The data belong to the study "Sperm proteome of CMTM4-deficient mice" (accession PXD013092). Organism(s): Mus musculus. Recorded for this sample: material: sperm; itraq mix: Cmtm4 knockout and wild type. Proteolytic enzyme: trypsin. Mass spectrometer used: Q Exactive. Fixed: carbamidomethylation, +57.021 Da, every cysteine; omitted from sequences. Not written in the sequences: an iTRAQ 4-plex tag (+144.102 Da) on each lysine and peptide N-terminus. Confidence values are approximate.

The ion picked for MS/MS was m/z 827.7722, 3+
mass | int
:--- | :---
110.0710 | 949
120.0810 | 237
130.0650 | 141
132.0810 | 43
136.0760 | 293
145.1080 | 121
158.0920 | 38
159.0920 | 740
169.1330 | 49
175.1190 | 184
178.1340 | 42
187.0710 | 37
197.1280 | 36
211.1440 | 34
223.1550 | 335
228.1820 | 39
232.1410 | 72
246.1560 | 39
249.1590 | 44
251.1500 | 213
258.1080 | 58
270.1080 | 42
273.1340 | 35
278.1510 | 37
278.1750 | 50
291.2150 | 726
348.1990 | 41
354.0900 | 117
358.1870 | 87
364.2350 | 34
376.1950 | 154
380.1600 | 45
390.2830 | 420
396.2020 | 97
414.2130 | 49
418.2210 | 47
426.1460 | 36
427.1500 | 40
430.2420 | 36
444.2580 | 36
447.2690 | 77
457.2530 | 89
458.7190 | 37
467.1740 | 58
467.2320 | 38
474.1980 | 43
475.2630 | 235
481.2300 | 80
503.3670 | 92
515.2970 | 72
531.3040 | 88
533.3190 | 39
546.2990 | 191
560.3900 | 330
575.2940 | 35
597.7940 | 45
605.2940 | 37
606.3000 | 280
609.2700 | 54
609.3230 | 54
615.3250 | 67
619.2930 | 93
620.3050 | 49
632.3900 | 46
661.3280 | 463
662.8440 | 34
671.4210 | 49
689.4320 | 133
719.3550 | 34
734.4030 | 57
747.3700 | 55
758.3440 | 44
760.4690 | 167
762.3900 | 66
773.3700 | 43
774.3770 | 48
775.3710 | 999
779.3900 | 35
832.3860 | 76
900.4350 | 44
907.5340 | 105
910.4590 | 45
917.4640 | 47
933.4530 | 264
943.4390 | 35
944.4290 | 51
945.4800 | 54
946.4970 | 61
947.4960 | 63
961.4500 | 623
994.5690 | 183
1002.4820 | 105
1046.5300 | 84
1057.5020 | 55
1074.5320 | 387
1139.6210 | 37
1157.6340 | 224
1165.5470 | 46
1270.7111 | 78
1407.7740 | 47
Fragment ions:
mz,ion
775.3710,b7
110.0710,H immonium
159.0920,W immonium
291.2150,y1
961.4500,b8
661.3280,b6
390.2830,y2
1074.5320,b9
223.1550,internal IH-28
560.3900,y4
136.0760,Y immonium
606.3000,b10^2+
933.4530,a8
120.0810,F immonium
475.2630,b4
1157.6340,y9
251.1500,internal IH
546.2990,b5
994.5690,y8
760.4690,y6
376.1950,b3
689.4320,y5
145.1080,whole tag
907.5340,y7
503.3670,y3
457.2530,b4-18
358.1870,b3-18
1270.7111,y10
447.2690,a4
232.1410,b1
258.1080,internal AEG
1057.5020,b9-17
944.4290,b8-17
414.2130,internal NWI
671.4210,y5-18
1407.7740,y11
758.3440,b7-17
348.1990,a3
1139.6210,y9-18
187.0710,internal AD
943.4390,b8-18
662.8440,b11^2+
364.2350,internal IHI
Putative peptide: SGSVADNWIHIYSFAEGLVK (prob. 99%)
Chemical formula: C109[13C]6H173N27[15N]2O32 | Explained intensity: 75% | Bonds covered: 18 of 19 | From protein: Anthrax toxin receptor-like (Antxrl, Q8BVM2) | Residues the ladder does not order: G2-S3